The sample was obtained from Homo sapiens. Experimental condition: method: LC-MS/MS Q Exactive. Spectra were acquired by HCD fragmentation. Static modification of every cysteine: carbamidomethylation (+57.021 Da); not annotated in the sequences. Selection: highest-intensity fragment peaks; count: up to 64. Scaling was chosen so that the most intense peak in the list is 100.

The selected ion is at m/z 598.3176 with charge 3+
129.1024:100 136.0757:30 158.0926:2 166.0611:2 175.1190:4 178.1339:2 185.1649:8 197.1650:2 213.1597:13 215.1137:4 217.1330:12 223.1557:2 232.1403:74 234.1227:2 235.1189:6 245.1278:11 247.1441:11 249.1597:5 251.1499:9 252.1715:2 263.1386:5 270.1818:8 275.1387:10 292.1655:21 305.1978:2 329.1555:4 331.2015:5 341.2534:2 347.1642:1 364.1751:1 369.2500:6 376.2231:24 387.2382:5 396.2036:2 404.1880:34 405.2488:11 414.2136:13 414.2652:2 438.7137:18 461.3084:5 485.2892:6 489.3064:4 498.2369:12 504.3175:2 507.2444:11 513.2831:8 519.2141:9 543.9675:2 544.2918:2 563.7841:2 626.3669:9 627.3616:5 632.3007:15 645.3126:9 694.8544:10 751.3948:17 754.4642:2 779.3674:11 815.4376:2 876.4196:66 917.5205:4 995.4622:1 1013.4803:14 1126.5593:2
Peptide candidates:
* YKLVYIHPFIDGN(deam)GR (high)
Chemical formula: C85H125N21O22
Calculated monoisotopic mass: 1791.9308 Da
Error: +0.1 ppm
Share of listed intensity explained: 74%
Source protein: Protein adenylyltransferase FICD (FICD, Q9BVA6)
Location: 357-371
Taxon: Homo sapiens
Precursor neutral mass: 1791.931 Da
Residues whose order the peaks leave open: none
Identified fragments: immonium Y = 136.0757; y_1-NH3 = 158.0926; y_1 = 175.1190; int(LV-CO) = 185.1649; int(LV) = 213.1597; y_2-NH3 = 215.1137; int(PF-CO) = 217.1330; int(IH-CO) = 223.1557; y_2 = 232.1403; int(HP) = 235.1189; int(PF) = 245.1278; int(IH) = 251.1499; int(VY) = 263.1386; b_2-NH3 = 275.1387; b_2 = 292.1655; y_3-H2O = 329.1555; int(KLV) = 341.2534; y_3 = 347.1642; int(LVY) = 376.2231; b_3-H2O = 387.2382; y_4 = 404.1880; b_3 = 405.2488; int(YIH) = 414.2136; y_8++ = 438.7137; int(LVYI) = 489.3064; y_9-H2O++ = 498.2369; b_4 = 504.3175; y_9++ = 507.2444; int(VYIH) = 513.2831; y_5 = 519.2141; y_10++ = 563.7841; y_6 = 632.3007; y_11++ = 645.3126; y_12++ = 694.8544; y_13++ = 751.3948; y_7 = 779.3674; y_14++ = 815.4376; y_8 = 876.4196; b_7 = 917.5205; y_9-H2O = 995.4622; y_9 = 1013.4803; y_10 = 1126.5593